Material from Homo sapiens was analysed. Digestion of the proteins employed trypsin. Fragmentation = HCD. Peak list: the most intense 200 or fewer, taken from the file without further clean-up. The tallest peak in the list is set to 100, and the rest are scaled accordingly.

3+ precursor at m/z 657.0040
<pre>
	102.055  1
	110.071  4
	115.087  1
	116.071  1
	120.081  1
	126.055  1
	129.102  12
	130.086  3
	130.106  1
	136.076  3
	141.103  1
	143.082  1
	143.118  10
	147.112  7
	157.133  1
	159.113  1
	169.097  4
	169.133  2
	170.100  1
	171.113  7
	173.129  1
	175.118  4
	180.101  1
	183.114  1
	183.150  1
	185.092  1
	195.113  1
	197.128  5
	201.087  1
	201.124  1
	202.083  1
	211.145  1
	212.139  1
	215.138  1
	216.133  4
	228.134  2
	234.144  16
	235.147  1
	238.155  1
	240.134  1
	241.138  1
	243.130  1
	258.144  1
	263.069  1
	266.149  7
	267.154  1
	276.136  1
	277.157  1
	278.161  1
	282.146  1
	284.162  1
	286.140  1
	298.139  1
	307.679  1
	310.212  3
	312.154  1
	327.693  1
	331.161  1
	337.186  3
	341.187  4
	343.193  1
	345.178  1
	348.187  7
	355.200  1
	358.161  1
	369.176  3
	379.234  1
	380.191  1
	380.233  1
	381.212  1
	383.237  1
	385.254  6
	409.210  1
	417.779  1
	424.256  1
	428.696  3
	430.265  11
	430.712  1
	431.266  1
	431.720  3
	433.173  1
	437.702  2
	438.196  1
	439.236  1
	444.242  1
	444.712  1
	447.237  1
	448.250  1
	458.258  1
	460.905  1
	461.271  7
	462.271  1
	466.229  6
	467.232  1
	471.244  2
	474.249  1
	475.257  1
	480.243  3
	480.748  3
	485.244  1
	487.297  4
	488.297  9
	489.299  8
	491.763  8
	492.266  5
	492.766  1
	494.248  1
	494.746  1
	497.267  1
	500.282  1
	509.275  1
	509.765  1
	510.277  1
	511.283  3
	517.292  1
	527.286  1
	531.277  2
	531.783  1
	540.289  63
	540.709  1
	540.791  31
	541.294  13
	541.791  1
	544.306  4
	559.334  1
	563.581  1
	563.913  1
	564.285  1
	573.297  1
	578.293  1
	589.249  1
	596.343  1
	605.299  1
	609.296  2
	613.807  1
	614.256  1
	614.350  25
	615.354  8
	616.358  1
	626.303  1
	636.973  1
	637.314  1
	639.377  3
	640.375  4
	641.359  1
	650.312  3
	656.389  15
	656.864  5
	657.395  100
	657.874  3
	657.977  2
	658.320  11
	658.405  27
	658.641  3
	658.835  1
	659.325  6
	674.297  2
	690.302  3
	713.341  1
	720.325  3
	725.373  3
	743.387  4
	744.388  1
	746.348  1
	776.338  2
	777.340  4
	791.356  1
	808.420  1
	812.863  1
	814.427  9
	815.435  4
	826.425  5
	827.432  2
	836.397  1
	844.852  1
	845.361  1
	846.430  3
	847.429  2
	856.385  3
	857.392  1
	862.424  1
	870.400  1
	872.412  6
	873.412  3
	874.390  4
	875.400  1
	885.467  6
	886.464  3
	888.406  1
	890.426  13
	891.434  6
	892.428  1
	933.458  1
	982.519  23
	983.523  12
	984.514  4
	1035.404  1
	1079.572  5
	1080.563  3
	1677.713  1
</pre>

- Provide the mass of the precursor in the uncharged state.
  1967.990 Da, where the mass equals 3 times (m/z − 1.00728).

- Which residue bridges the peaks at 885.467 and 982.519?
  The gap is 97.052, which matches proline (P), residue mass 97.053.

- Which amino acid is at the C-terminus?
  Lysine, K.

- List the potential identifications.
  VADM[Oxidation]KESLPPAAEPSPVSK
Estimated confidence: secure, 99%

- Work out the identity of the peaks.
  Imm-E = 102.055, int. AA-CO = 115.087, y1-H2O+ = 129.102, y1-NH3+ = 130.086, y1-H2O+ isotope = 130.106, int. PA-CO = 141.103, int. AA = 143.082, a2+ = 143.118, y1+ = 147.112, int. PA = 169.097, int. PV-CO = 169.133, int. PA isotope = 170.100, b2+ = 171.113, int. SL-CO = 173.129, int. SL-H2O = 183.114, int. LP-CO = 183.150, int. PS = 185.092, int. PP = 195.113, int. PV = 197.128, int. AE = 201.087, int. SL = 201.124, int. LP = 211.145, y2-H2O+ = 216.133, y2+ = 234.144, y2+ isotope = 235.147, int. PAA = 240.134, a3+ = 258.144, int. DM[Oxidation] = 263.069, int. PPA = 266.149, int. PPA isotope = 267.154, int. M[Oxidation]K = 276.136, int. PSP = 282.146, int. SPV = 284.162, b3+ = 286.140, int. AEP = 298.139, y6++ = 307.679, int. PPAA = 337.186, int. KES = 345.178, b4-CH4SO+ = 369.176, int. LPPA = 379.234, int. PSPV = 381.212, y4+ = 430.265, y4+ isotope = 431.266, b4+ = 433.173, int. KESL = 458.258, int. PPAAE = 466.229, int. PPAAE isotope = 467.232, y10++ = 491.763, y10++ isotope = 492.266, y10++ 2nd isotope = 492.766, b9++ = 494.248, b9++ isotope = 494.746, b5-CH4SO+ = 497.267, y5+ = 517.292, y11++ = 540.289, y11++ isotope = 540.791, y11++ 2nd isotope = 541.294, y11++ 3rd isotope = 541.791, b11++ = 578.293, y6-H2O+ = 596.343, b12-NH3++ = 605.299, b12++ = 613.807, y6+ = 614.350, y6+ isotope = 615.354, y6+ 2nd isotope = 616.358, b7-CH4SO+ = 713.341, y7+ = 743.387, y7+ isotope = 744.388, b7+ = 777.340, y8+ = 814.427, y8+ isotope = 815.435, b8-CH4SO+ = 826.425, b8-CH4SO+ isotope = 827.432, b8-H2O+ = 872.412, b8-H2O+ isotope = 873.412, y9+ = 885.467, y9+ isotope = 886.464, b8+ = 890.426, b8+ isotope = 891.434, y10+ = 982.519, y10+ isotope = 983.523, y11+ = 1079.572

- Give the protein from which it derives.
  p21-activated protein kinase-interacting protein 1 (PAK1IP1, Q9NWT1), residues 306 to 324.

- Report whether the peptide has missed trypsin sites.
  Missed cleavages: 1; C-terminal to K5.